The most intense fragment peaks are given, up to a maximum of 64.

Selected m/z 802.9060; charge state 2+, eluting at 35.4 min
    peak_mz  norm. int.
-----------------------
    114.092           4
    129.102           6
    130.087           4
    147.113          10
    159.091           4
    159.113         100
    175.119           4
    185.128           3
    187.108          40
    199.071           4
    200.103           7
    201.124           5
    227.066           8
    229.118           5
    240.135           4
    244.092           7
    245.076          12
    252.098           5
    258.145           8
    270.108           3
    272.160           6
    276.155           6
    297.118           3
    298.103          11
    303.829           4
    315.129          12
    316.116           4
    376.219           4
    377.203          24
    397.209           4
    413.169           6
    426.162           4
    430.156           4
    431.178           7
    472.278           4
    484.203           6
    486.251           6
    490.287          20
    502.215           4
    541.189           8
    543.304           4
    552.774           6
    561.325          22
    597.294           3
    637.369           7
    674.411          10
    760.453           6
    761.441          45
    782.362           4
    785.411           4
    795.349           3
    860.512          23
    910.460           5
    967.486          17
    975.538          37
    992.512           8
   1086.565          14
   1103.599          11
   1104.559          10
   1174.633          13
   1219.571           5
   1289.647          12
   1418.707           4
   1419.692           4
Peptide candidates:
  SVEDAQDVSLALTQ(deam)K 99%
PTMs: deamidation on Q14
Elemental formula: C67H113N17O28
Mass error: +2.1 ppm
Bond coverage: 13 of 14
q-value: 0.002
From protein: Collagen alpha-3(VI) chain (Col6a3, E9PWQ3)
Residues: 1752-1766
Species: Mus musculus
Fragment annotation: [(147.113, "y(1)+"), (276.155, "y(2)+"), (377.203, "y(3)+"), (490.287, "y(4)+"), (561.325, "y(5)+"), (674.411, "y(6)+"), (761.441, "y(7)+"), (860.512, "y(8)+"), (975.538, "y(9)+"), (1103.599, "y(10)+"), (1174.633, "y(11)+"), (1289.647, "y(12)+"), (1418.707, "y(13)+"), (187.108, "b(2)+"), (431.178, "b(4)+"), (502.215, "b(5)+"), (129.102, "y(1)-H2O+"), (130.087, "y(1)-NH3+"), (258.145, "y(2)-H2O+"), (472.278, "y(4)-H2O+"), (1086.565, "y(10)-NH3+"), (413.169, "b(4)-H2O+"), (484.203, "b(5)-H2O+"), (159.113, "a(2)+"), (185.128, "int. LA"), (200.103, "int. AQ"), (201.124, "int. SL"), (227.066, "int. ED-H2O"), (229.118, "int. VE"), (244.092, "int. QD"), (245.076, "int. ED"), (272.160, "int. SLA"), (298.103, "int. EDA-H2O"), (315.129, "int. DAQ"), (316.116, "int. EDA"), (430.156, "int. DAQD")]

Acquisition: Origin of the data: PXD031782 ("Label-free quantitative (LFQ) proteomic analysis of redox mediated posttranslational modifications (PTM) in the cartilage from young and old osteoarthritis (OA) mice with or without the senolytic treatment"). Sample source (organism): Mus musculus. Conditions of this sample: strain: C57BL/6; material: knee joint cartilage; health: osteoarthritis (anterior cruciate ligament transection). Digestion protease: trypsin. Which instrument? Q Exactive HF.